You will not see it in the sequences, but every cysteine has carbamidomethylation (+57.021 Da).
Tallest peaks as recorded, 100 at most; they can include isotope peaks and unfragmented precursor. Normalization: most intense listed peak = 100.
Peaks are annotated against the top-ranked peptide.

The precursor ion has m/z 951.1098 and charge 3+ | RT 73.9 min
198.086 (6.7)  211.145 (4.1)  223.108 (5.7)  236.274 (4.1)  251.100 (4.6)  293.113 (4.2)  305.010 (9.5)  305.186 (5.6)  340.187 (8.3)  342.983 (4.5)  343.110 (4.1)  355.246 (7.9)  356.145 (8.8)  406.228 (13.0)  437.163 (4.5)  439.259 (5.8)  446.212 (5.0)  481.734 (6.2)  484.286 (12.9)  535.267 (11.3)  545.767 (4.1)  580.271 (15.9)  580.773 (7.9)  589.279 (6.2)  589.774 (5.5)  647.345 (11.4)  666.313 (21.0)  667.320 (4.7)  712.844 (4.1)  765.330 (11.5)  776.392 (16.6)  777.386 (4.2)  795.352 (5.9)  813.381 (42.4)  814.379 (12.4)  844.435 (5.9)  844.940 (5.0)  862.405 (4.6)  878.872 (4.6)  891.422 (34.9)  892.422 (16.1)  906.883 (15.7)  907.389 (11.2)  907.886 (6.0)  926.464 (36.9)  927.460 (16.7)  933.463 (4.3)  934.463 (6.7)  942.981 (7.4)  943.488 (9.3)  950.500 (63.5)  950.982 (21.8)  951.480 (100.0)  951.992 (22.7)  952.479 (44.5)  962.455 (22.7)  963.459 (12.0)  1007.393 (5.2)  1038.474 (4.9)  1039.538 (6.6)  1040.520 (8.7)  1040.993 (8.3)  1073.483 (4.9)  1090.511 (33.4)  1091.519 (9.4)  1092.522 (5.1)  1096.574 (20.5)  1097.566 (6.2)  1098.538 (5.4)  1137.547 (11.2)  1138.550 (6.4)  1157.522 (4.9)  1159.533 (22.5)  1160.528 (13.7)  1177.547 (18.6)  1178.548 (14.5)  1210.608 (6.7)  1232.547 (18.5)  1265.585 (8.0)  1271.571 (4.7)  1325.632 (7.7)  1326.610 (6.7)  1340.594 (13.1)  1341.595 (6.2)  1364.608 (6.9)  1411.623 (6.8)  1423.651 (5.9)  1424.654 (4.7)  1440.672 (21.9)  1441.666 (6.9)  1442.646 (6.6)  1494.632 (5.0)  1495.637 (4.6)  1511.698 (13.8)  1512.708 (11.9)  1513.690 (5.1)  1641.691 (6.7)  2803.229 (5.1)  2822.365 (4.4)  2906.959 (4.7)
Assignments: int SY-CO 223.11; int SY 251.10; int EY 293.11; y3 305.19; b3 355.25; y4 406.23; int SYAD 437.16; b7++ 446.21; b8++ 481.73; b4 484.29; y5 535.27; b9++ 545.77; b10-H2O++ 580.27; b10-H2O++ M+1 580.77; b10++ 589.28; b5 647.35; y6 666.31; y6 M+1 667.32; b6 776.39; y7 813.38; y7 M+1 814.38; b7 891.42; b7 M+1 892.42; b16++ 906.88; b16++ M+1 907.39; b16++ M+2 907.89; y8 926.46; y8 M+1 927.46; a8 934.46; b8 962.46; b8 M+1 963.46; y19++ 1038.47; y9 1039.54; b9-NH3 1073.48; b9 1090.51; b9 M+1 1091.52; b9 M+2 1092.52; y10 1096.57; b10-H2O 1159.53; b10-H2O M+1 1160.53; b10 1177.55; b10 M+1 1178.55; y11 1210.61; y12 1325.63; b11 1340.59; b11 M+1 1341.60; b12 1411.62; y13-NH3 1423.65; y13-NH3 M+1 1424.65; y13 1440.67; y13 M+1 1441.67; y14 1511.70; y14 M+1 1512.71; b14 1641.69
Peptide candidates:
- RVVEYEDAQSYADDNGLLFMETSAK (confident)
Modified residues: none
Precursor mass error: +2.0 ppm
Bonds covered: 20 of 24
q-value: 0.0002
Measured neutral mass: 2850.308 Da
Order taken from the database: R1-V3, S23-K25

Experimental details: The digesting enzyme was trypsin. The spectra come from Q Exactive HF-X, and fragmentation was by HCD.